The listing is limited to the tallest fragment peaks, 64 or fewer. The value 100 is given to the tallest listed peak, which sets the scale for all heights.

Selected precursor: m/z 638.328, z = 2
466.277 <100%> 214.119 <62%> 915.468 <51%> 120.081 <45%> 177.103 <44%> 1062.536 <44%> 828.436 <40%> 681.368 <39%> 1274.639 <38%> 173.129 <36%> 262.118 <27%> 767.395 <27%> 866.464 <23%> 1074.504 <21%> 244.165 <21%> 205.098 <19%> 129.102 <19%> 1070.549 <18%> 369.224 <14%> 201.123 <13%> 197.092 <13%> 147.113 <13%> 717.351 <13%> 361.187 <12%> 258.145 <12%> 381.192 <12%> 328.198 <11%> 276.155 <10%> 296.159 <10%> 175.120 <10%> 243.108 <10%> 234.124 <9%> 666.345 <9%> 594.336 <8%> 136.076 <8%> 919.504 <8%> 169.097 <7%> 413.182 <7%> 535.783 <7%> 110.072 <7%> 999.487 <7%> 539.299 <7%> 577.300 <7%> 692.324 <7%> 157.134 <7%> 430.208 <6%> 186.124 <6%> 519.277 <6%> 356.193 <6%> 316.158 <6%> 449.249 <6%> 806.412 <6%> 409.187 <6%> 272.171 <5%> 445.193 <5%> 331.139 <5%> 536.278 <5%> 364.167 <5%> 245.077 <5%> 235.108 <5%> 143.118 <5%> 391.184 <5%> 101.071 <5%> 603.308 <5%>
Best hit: VNFSFSQPPPR [0.99]
Share of listed intensity explained: 49%
Backbone bonds with an ion: 9 of 10
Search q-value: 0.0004
Species: Arabidopsis thaliana
Neutral mass: 1274.641 Da
Residues whose order the peaks leave open: V1-N2
What each peak is:
- y4, 466.277
- b2, 214.119
- y8, 915.468
- imm(F), 120.081
- y9, 1062.536
- y7, 828.436
- y6, 681.368
- int NF, 262.118
- y3, 369.224
- b2-NH3, 197.092
- b3, 361.187
- y1, 175.120
- int NF-CO, 234.124
- y5, 594.336
- b4-H2O, 430.208
- a2, 186.124
- y4-NH3, 449.249
- y2, 272.171
- int FS, 235.108
- imm(Q), 101.071

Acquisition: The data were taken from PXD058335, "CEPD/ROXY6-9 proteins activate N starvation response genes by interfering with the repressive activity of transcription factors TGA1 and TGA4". The sample derives from Arabidopsis thaliana. The enzyme used for digestion was trypsin. Run on Q Exactive HF. Fragment m/z values are singly charged equivalents where a charge could be assigned, and as recorded otherwise.